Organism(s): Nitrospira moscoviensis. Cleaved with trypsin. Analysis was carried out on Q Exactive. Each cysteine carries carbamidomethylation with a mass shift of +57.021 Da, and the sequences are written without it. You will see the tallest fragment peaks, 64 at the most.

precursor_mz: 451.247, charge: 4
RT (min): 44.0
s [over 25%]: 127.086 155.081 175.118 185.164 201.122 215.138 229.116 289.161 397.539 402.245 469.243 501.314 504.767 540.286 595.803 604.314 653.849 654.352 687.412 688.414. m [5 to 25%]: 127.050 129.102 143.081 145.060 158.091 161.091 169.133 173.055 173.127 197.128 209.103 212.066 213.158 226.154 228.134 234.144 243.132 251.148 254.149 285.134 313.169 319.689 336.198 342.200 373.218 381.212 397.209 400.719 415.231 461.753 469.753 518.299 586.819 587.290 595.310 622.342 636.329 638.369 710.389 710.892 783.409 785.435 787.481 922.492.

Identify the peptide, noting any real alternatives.
GPVELVQAAHEAARPTR
Estimated probability: 99%

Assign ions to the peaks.
127.09: a2, 143.08: int. AA, 155.08: b2, 158.09: y1-17, 169.13: int. PV-28, 175.12: y1, 185.16: int. LV-28, 197.13: int. PV, 201.12: int. VE-28, 209.10: int. AH, 213.16: int. LV, 215.14: int. EL-28, 226.15: a3, 228.13: int. VQ, 229.12: int. VE, 243.13: int. EL, 254.15: b3, 313.17: y8^3+, 336.20: y6^2+, 342.20: int. VEL, 373.22: y3, 400.72: y7^2+, 469.24: y8^2+, 504.77: y9^2+, 540.29: y10^2+, 595.31: y11-18^2+, 595.80: y11-17^2+, 604.31: y11^2+, 653.85: y12^2+, 654.35: y12^2+ isotope, 710.39: y13^2+, 710.89: y13^2+ isotope, 783.41: y7-17
Further peaks fit a co-eluting peptide: DGGQTVAHLHFHVLGGR, charge 4, m/z 450.98; its peaks: 173.06: b2, 289.16: y3, 402.25: y4, 501.31: y5, 638.37: y6, 785.44: y7, 922.49: y8